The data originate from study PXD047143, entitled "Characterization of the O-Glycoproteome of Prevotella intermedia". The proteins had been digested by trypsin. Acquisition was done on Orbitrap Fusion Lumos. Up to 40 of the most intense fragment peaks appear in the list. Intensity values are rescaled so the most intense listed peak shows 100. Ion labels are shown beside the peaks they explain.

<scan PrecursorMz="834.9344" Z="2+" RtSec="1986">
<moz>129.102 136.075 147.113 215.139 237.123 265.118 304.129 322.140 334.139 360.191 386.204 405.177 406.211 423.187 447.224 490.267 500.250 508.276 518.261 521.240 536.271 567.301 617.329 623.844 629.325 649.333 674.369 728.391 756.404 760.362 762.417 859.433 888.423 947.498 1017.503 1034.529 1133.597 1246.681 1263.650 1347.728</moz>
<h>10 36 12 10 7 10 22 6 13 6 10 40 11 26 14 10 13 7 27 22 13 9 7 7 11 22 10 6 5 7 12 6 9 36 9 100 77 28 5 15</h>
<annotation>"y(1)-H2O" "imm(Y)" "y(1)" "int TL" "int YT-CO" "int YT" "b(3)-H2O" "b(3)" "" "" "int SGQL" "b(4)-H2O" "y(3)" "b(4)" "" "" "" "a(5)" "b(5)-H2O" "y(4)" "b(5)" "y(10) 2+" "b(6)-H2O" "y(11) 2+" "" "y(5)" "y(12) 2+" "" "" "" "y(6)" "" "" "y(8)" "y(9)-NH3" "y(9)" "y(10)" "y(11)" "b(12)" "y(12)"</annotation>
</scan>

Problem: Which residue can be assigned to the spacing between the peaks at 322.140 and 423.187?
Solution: Taking the difference yields 101.047, in agreement with threonine (T), residue mass 101.048.

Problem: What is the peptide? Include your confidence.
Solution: ASYTLVSGQLKDMQK (confident)

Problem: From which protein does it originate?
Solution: Outer membrane protein (CTM50_03145, A0A2D3NAY9), residues 318 to 332; it is shared, with other genes numbering 7.

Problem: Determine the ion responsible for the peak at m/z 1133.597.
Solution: For m/z 1133.597, the assignment is y(10): the last 10 residues (VSGQLKDMQK), charge 1+.

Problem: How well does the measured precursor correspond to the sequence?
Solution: The computed m/z is 834.9349; the error is therefore -0.6 ppm.